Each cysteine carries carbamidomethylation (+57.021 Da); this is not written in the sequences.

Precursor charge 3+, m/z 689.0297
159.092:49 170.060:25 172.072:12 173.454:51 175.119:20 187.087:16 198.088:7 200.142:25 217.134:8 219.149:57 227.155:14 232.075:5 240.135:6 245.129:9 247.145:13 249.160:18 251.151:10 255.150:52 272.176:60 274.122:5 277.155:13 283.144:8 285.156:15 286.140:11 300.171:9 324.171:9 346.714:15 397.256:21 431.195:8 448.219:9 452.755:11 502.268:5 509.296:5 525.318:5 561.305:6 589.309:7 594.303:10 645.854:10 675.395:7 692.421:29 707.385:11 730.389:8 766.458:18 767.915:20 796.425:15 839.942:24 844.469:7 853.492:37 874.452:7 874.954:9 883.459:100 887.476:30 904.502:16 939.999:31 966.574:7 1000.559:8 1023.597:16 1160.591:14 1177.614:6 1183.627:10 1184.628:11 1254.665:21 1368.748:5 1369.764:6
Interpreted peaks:
* 883.459 = y15 2+
* 272.176 = a2
* 159.092 = W immonium
* 939.999 = y16 2+
* 887.476 = y7-NH3
* 692.421 = y5
* 839.942 = y14 2+
* 175.119 = y1
* 767.915 = y12 2+
* 904.502 = y7
* 346.714 = y5 2+
* 796.425 = y13 2+
* 1160.591 = y9-NH3
* 452.755 = y7 2+
* 645.854 = y10 2+
* 300.171 = b2
* 245.129 = internal PF
* 874.954 = y15-H2O 2+ 13C
* 730.389 = internal PDTIFR
* 217.134 = internal PF-CO
* 1000.559 = y8-NH3
* 589.309 = y9 2+
* 874.452 = y15-H2O 2+
* 675.395 = y5-NH3
* 1177.614 = y9
* 274.122 = internal LC
* 509.296 = y8 2+
Rank 1: WLSSGPFLCIPDTIFRR
Chance of being right: 99%
Alternatives: nothing close
PTMs: only the fixed ones
Chemical formula: C96H145N25O24S
Monoisotopic mass: 2064.0615 Da
Backbone bonds with an ion: 11 of 16
Source protein: Diguanylate phosphodiesterase (HMPREF0397_1836, D5RF50)
Protein positions: 123-139
Likely co-fragmented peptide: FVGNLYIACGISGALQHLK (3+, m/z 687.70): b2 247.145, y3 397.256, y4 525.318, y7 766.458, y8 853.492, y9 966.574, y10 1023.597, y11 1183.627, y12 1254.665

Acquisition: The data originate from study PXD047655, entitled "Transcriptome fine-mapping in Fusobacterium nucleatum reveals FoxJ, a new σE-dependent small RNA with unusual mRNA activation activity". The material is from Fusobacterium nucleatum subsp. nucleatum ATCC 23726. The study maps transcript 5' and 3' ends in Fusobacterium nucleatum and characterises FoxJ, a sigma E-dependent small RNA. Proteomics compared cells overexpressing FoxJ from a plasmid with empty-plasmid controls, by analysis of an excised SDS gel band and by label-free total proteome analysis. Conditions of this sample: strain: ATCC 23726; material: cells; genome: NZ_CP028109.1. The enzyme used for digestion was trypsin. Spectra from Orbitrap Fusion, fragmentation method HCD.